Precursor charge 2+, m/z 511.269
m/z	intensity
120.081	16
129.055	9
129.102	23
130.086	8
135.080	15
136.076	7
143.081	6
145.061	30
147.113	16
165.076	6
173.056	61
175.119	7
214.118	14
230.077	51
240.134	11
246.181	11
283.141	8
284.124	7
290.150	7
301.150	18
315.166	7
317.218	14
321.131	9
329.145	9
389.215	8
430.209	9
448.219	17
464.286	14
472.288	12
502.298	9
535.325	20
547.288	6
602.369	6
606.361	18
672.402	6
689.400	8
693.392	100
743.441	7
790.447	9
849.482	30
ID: [Carbamyl]-EGVSAAFAVK (prob. 90%)
Formula: C45H72N12O15; Share of listed intensity explained: 72%; Bonds covered: 9 of 9; Protein's organism: Homo sapiens; Order not fixed by the main ion series: none
Ions assigned: 120.081 F immonium, 129.102 y(1)-18, 130.086 y(1)-17, 143.081 int AA, 145.061 a(1), 147.113 y(1), 173.056 b(1), 230.077 b(2), 246.181 y(2), 290.150 int AAF, 301.150 a(3), 315.166 int GVSA, 317.218 y(3), 329.145 b(3), 389.215 int AFAV, 464.286 y(4), 535.325 y(5), 606.361 y(6), 693.392 y(7), 849.482 y(9)

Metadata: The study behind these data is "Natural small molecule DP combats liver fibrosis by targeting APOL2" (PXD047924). The sample analysed here came from Homo sapiens. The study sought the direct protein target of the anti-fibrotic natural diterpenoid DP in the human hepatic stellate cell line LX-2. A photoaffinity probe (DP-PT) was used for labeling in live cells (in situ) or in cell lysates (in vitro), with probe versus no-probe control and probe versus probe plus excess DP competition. Conditions of this sample: strain: LX-2; material: hepatic stellate cells (live-cell labeling); comparison: 10 µM DP-PT probe versus no-probe control. Digested with trypsin. Acquisition: HCD on Q Exactive.